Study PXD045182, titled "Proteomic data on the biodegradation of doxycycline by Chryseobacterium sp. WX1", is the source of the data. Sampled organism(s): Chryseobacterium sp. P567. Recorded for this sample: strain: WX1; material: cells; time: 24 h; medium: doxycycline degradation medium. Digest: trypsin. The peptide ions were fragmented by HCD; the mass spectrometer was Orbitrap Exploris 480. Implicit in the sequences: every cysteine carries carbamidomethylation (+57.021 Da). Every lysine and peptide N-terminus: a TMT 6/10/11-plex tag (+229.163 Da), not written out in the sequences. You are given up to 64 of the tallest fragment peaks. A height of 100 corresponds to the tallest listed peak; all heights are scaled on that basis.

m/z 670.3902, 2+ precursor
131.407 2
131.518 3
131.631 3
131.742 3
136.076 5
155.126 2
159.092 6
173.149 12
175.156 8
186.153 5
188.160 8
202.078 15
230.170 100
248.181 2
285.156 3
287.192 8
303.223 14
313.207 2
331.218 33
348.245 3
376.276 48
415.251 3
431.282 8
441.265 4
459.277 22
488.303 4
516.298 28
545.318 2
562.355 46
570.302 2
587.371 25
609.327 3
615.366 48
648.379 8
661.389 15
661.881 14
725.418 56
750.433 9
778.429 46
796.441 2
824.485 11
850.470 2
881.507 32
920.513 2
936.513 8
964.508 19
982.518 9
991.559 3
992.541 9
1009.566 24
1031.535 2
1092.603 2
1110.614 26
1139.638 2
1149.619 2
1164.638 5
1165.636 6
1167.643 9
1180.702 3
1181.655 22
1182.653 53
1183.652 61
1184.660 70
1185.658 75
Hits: {"TQGVYWK": "99%"}
Modified residues: only the fixed ones; Explained intensity: 58%; Bond coverage: 6 of 6; Order not fixed by the main ion series: none
Peak labels:
- 230.170: whole tag
- 725.418: y3
- 615.366: b4
- 376.276: y1
- 778.429: b5
- 562.355: y2
- 331.218: b1
- 881.507: y5
- 516.298: b3
- 587.371: a4
- 1009.566: y6
- 459.277: b2
- 964.508: b6
- 661.389: p-H2O++
- 661.881: p-NH3++
- 303.223: a1
- 824.485: y4
- 750.433: a5
- 992.541: y6-NH3
- 936.513: a6
- 431.282: a2
- 159.092: immonium W
- 136.076: immonium Y
- 488.303: a3
- 285.156: int. QGV